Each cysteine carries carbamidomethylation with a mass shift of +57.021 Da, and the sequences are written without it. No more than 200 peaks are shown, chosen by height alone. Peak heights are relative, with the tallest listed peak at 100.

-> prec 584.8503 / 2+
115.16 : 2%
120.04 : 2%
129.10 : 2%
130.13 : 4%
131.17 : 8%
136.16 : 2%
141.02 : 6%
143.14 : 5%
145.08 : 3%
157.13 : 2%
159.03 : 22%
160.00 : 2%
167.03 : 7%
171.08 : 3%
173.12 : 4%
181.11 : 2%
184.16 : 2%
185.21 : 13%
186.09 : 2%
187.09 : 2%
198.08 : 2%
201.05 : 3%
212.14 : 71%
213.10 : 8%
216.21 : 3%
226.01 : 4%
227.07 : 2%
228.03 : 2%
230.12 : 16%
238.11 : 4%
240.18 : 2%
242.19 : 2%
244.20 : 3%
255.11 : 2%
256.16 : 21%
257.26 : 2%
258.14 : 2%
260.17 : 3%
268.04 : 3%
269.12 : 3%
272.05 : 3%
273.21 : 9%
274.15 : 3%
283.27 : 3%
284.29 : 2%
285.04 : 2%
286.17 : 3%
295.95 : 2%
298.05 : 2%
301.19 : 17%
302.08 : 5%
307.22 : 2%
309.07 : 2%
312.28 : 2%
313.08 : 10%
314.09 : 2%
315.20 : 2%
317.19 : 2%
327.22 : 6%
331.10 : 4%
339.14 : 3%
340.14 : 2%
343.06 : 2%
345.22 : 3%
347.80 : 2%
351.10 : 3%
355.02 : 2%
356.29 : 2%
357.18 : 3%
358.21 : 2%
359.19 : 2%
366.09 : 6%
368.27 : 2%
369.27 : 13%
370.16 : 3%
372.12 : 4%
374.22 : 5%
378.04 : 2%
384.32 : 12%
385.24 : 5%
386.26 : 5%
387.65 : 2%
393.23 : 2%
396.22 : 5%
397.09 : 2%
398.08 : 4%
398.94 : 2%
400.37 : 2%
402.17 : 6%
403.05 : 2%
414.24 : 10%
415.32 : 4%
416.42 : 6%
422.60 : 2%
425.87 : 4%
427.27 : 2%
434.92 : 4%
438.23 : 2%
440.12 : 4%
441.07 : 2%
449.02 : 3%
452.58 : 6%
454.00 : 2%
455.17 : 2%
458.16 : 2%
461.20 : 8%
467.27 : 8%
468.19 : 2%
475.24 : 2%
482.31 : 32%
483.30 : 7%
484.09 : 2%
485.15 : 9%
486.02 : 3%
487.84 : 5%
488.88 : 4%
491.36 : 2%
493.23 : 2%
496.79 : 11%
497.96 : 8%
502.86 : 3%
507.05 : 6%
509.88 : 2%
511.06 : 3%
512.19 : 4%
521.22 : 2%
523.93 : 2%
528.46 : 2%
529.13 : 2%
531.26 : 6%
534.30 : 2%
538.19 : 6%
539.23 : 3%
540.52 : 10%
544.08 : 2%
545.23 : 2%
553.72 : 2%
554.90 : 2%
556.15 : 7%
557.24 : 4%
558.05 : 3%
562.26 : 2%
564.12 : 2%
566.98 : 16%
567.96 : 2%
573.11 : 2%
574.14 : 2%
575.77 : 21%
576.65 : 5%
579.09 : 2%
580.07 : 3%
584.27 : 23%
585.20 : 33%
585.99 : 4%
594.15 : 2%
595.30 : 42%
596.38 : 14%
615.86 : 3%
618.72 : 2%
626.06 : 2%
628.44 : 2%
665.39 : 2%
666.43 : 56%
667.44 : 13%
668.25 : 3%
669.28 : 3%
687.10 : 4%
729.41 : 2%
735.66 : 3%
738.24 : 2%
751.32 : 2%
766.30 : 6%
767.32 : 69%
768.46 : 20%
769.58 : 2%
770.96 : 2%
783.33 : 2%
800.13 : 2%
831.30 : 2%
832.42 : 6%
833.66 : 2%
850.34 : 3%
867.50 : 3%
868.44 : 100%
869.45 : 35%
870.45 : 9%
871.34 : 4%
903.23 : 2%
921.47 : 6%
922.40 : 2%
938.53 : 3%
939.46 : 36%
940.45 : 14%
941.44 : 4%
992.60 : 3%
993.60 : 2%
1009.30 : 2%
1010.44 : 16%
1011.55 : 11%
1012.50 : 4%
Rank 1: ASAATTAILIAR(+10.01) - high, 99%
Modified residues: a heavy SILAC label on R12; Elemental formula: C44[13C]6H91N11[15N]4O16; Error: +0.8 ppm; Bonds covered: 10 of 11; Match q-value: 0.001
Peak assignments: y1+ = 185.21, y2+ = 256.16, y3+ = 369.27, y4+ = 482.31, y5+ = 595.30, y6+ = 666.43, y7+ = 767.32, y8+ = 868.44, y9+ = 939.46, y10+ = 1010.44, b2+ = 159.03, b3+ = 230.12, b4+ = 301.19, b5+ = 402.17, y10-H2O++ = 496.79, y11-H2O++ = 540.52, b2-H2O+ = 141.02, b3-H2O+ = 212.14, b6-H2O+ = 485.15, a2+ = 131.17, a4+ = 273.21, a5+ = 374.22, y7++ or b5-H2O+ = 384.32, precursor-H2O++ = 575.77, y3+ isotope = 370.16, b5+ isotope = 403.05, y4+ isotope = 483.30, b6-H2O+ isotope = 486.02, y5+ isotope = 596.38, y6+ isotope = 667.44, y7+ isotope = 768.46, y8+ isotope = 869.45, y9+ isotope = 940.45, y10+ isotope = 1011.55

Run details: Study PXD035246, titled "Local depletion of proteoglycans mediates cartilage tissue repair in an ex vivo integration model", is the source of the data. The analysed material came from Sus scrofa domesticus. Sample details: material: articular cartilage explant; medium: SILAC DMEM with 10% dialyzed FBS, heavy arginine and lysine. The enzyme used for digestion was trypsin. Instrument and fragmentation method: Orbitrap Fusion Lumos, HCD. MS2 resolution: low (0.5 m/z tolerance).